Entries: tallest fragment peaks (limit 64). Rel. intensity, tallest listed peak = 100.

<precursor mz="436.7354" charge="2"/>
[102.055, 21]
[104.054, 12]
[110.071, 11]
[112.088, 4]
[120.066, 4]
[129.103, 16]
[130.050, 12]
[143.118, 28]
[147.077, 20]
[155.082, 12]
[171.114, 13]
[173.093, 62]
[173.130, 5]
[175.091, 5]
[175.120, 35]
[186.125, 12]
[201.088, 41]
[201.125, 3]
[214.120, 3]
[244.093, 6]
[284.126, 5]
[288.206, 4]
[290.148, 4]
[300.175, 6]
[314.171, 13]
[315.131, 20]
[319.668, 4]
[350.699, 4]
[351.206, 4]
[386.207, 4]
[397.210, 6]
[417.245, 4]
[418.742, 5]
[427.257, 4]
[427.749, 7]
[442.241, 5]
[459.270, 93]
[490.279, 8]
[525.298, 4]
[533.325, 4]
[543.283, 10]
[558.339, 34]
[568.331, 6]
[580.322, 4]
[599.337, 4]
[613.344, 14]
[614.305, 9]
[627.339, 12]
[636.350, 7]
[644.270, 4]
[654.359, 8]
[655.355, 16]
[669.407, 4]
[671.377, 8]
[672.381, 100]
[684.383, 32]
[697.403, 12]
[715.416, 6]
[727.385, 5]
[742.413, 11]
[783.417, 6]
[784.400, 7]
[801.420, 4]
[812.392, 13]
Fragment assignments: 175.12 is y1 +R; 288.21 is y2 +L; 459.27 is y4 +GN; 558.34 is y5 +V; 672.38 is y6 +N; 801.42 is y7 +E; 201.09 is b2 +AE; 315.13 is b3 +N; 442.24 is y4-17; 655.36 is y6-17; 783.42 is y7-18; 784.40 is y7-17; 173.09 is a2; 186.13 is internal-NV-28; 214.12 is internal-NV; 244.09 is internal-EN; 102.06 is immonium E; 112.09 is immonium R-17
Proposed sequence: AENVGNLR (very strong)
PTMs: none; Precursor mass error: +5.8 ppm; Explained intensity: 55%; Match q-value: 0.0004; Peptide ends: one end was not made by the enzyme

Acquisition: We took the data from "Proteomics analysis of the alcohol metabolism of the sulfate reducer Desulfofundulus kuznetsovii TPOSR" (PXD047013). Species of origin: Desulfofundulus sp. TPOSR. Sample details: strain: TPOSR (DSM 110707); genome: GCF_011393055.1; material: cells; time: mid-exponential phase. Proteins were cut into peptides with trypsin. Spectra from Orbitrap Exploris 480, fragmentation method HCD.